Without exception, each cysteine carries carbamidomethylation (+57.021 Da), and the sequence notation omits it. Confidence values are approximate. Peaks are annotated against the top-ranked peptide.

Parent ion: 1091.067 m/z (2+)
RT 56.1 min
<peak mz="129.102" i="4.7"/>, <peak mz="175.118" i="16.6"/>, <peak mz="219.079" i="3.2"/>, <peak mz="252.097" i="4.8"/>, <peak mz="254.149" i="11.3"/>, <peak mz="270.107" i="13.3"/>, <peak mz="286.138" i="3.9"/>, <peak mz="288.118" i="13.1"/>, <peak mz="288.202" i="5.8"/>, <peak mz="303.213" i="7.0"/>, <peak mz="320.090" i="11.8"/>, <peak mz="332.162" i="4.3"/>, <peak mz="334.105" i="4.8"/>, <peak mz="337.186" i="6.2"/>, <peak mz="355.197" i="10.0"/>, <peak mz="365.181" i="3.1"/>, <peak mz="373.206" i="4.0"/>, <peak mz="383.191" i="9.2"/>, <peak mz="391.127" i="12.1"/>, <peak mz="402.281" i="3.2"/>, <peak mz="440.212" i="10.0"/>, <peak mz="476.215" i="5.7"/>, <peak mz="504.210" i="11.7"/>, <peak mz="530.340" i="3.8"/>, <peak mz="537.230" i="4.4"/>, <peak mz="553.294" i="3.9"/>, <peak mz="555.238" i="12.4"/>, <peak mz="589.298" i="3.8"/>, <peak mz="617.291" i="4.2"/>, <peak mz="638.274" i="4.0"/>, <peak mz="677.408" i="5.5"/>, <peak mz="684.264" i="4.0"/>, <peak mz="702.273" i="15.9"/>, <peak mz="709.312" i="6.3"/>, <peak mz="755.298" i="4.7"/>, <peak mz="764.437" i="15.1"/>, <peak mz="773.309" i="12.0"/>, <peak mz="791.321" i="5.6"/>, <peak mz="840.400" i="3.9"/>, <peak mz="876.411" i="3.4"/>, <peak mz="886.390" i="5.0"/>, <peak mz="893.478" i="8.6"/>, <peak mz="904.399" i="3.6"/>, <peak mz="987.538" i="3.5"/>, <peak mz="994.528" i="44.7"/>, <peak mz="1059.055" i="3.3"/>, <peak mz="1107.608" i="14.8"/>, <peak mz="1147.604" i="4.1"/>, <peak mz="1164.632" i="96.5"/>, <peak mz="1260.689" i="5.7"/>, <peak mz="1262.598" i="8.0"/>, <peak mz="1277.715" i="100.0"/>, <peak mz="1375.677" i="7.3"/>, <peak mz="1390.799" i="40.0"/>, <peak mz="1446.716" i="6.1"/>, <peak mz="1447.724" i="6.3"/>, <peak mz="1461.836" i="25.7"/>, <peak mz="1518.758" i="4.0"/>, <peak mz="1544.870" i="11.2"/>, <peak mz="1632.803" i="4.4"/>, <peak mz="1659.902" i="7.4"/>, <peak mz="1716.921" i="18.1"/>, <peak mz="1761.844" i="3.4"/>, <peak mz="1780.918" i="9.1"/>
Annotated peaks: 175.118 is y1 +R, 303.213 is y2 +K, 402.281 is y3 +V, 530.340 is y4 +Q, 677.408 is y5 +F, 764.437 is y6 +S, 893.478 is y7 +E, 994.528 is y8 +T, 1107.608 is y9 +I, 1164.632 is y10 +G, 1277.715 is y11 +L, 1390.799 is y12 +I, 1461.836 is y13 +A, 1780.918 is y16 +GDM(ox), 288.118 is b3 +EGT, 791.321 is b8, 904.399 is b9 +I, 1147.604 is y10-NH3, 1260.689 is y11-NH3, 1544.870 is y14-CH4SO, 1659.902 is y15-CH4SO, 1716.921 is y16-CH4SO, 270.107 is b3-H2O, 383.191 is b4-H2O, 440.212 is b5-H2O, 555.238 is b6-H2O, 702.273 is b7-H2O, 773.309 is b8-H2O, 886.390 is b9-H2O, 1761.844 is b17-H2O, 876.411 is a9, 1059.055 is precursor-CH4SO++, 219.079 is int. M(ox)A, 286.138 is int. IGD, 320.090 is int. GDM(ox), 332.162 is int. M(ox)AI, 334.105 is int. DM(ox)A, 391.127 is int. GDM(ox)A
ID: EGTIGDM(ox)AILGITESFQVKR (99%)
PTMs: oxidation on M7
Calculated monoisotopic mass: 2180.1147 Da
Share of listed intensity explained: 80%
Cleavages seen: 15 of 19
Protein's organism: Homo sapiens
Order not shown by the fragments: E1-T3, G5-M7

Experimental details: Organism of origin: Homo sapiens. Recorded for this sample: clinical group: histologically normal; time: fetal; material: testis; extract: basic reversed-phase peptide fractionation; method: basic reversed-phase fractionation, LTQ Orbitrap Elite; fraction: 14. The protein sample was treated with trypsin for digestion. Ions fragmented via HCD.